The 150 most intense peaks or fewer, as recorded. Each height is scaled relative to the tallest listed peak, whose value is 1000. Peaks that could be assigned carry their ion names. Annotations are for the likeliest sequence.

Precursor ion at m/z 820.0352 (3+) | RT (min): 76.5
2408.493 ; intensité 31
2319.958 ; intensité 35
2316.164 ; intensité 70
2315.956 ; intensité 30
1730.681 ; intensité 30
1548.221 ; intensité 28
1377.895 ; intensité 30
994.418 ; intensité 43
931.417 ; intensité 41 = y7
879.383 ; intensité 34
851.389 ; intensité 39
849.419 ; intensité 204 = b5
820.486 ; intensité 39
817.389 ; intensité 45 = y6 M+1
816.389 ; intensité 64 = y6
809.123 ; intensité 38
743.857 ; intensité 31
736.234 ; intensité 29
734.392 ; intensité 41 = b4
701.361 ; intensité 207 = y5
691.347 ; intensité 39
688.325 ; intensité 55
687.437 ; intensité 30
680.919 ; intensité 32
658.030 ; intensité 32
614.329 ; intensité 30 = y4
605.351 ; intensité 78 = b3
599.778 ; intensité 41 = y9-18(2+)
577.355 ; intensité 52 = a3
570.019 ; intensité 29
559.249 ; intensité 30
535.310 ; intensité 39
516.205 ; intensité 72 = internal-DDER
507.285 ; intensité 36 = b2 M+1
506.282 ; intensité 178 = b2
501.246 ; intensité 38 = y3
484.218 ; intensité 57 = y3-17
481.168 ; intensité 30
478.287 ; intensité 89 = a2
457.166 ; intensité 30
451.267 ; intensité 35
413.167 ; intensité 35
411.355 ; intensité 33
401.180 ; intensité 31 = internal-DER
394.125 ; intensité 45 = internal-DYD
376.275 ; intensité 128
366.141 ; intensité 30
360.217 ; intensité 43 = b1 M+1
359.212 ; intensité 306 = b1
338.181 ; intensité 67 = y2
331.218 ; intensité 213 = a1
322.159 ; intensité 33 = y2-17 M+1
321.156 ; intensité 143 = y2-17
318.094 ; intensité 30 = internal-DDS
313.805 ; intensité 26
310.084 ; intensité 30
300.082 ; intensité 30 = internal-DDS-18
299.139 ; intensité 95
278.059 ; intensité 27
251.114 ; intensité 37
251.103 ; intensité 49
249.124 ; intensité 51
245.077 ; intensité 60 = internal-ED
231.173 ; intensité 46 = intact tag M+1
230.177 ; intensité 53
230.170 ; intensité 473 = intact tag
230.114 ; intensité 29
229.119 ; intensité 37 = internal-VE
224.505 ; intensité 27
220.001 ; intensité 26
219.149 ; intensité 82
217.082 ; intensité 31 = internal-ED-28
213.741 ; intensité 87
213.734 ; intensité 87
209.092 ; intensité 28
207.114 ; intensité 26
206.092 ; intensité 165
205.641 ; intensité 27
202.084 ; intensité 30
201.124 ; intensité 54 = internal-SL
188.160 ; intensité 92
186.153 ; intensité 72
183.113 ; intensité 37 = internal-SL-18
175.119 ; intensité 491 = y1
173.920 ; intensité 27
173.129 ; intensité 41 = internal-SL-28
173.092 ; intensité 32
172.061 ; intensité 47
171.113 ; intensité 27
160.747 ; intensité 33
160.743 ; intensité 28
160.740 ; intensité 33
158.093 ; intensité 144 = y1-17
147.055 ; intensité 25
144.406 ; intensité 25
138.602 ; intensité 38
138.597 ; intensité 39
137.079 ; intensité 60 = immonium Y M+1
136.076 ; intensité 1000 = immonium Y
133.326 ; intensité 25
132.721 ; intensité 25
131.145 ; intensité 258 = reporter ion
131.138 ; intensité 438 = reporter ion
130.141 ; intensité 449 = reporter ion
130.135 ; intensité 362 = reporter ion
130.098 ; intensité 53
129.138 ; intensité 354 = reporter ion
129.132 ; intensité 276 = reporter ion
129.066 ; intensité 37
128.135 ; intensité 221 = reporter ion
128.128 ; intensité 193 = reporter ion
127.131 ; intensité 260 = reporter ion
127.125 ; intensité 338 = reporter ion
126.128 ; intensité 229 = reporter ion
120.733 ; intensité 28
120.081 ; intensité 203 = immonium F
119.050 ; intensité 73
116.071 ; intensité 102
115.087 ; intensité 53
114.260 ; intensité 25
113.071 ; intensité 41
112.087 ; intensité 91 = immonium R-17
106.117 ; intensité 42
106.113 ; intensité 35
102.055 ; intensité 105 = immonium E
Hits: {"(tmt)-EFVEDYDDERDDSLYYR": "confident"}
Monoisotopic mass: 2457.0811 Da
Precursor mass error: +1.1 ppm
Explained intensity: 73%
Bonds covered: 12 of 16
Protein: BcDNA.LD23634 (BcDNA.LD23634, Q9V3Y5)
Residues: 497-513
Stretches of unproven order: Y6-R10

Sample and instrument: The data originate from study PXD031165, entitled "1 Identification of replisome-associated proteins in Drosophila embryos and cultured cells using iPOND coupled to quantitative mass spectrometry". Source organism: Drosophila melanogaster. Sample details: material: whole embryos; time: 3-5 h after egg laying (post-MZT); extract: iPOND streptavidin pull-down of EdU-labelled nascent chromatin; multiplexed conditions: EdU pulse and thymidine chase replicates. The enzyme used for digestion was trypsin. Fragmentation mode: HCD.